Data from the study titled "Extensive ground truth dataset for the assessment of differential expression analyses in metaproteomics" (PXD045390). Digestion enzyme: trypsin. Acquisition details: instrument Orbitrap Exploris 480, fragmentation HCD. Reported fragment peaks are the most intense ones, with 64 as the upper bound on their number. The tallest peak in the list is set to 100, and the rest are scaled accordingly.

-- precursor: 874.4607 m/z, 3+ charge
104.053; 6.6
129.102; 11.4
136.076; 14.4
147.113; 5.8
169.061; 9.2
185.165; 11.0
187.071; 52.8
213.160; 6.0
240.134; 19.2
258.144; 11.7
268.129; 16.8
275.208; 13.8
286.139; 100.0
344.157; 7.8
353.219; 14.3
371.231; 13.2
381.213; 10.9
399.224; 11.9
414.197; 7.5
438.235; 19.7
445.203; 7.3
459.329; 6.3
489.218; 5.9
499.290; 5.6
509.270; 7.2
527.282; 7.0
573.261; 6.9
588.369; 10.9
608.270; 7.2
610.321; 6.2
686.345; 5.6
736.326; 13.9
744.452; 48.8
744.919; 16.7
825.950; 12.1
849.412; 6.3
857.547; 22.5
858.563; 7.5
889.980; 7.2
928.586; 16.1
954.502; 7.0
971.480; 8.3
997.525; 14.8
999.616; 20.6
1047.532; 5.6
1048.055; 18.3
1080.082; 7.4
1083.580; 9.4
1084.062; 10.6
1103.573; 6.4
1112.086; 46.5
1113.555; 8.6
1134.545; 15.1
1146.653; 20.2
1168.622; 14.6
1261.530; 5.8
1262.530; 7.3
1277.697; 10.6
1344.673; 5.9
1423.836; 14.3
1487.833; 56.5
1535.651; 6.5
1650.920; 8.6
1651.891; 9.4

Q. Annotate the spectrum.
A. 104.053 [imm M] | 129.102 [y1-H2O] | 136.076 [imm Y] | 147.113 [y1] | 169.061 [b2-H2O] | 185.165 [internal VI-CO] | 187.071 [b2] | 213.160 [internal VI] | 258.144 [a3] | 268.129 [b3-H2O] | 275.208 [y2] | 286.139 [b3] | 344.157 [internal SQQ] | 371.231 [a4] | 381.213 [b4-H2O] | 399.224 [b4] | 438.235 [b5-H2O] | 445.203 [internal TSQQ] | 459.329 [y4] | 489.218 [internal PLMM(+15.99)] | 499.290 [a6] | 509.270 [b6-H2O] | 527.282 [b6] | 588.369 [y5] | 610.321 [b7-H2O] | 825.950 [y15 2+] | 857.547 [y8] | 889.980 [y16 2+] | 928.586 [y9] | 971.480 [b10] | 997.525 [y18 2+] | 999.616 [y10] | 1048.055 [y19 2+] | 1080.082 [y21-CH4SO 2+] | 1103.573 [y21-NH3 2+] | 1112.086 [y21 2+] | 1134.545 [b11] | 1146.653 [y11] | 1168.622 [y22 2+] | 1277.697 [y12] | 1344.673 [b13] | 1423.836 [y14-CH4SO] | 1487.833 [y14]

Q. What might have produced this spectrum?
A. EGVIGATSQQYPLMM(+15.99)AALGVEAIKK (0.95)

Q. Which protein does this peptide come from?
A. Solute-binding component of ABC transporter (RL0489, Q1MM20, Rhizobium johnstonii), residues 269 to 293; the same sequence is also encoded elsewhere (other genes: 7).

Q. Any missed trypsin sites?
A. 1, located after K24.

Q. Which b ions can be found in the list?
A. b2, b3, b4, b6, b10, b11 and b13.